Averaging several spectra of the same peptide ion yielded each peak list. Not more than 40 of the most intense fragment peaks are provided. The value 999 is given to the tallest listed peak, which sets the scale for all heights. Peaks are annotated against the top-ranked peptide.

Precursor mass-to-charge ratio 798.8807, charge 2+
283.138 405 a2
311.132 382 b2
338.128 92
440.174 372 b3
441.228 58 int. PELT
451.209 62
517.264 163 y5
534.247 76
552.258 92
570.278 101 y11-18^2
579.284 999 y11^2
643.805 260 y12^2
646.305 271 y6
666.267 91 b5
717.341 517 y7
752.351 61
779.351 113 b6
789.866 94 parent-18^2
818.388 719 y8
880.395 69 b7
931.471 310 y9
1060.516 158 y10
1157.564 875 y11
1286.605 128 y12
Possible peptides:
1) YFEPELTAEEAAAR: 99%
PTMs: none | Formula: C71H105N17O25 | Theoretical neutral mass: 1595.7468 Da | Order taken from the database: Y1-F2, E10-R14

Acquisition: Species: Zea mays. The fragmentation method was CID.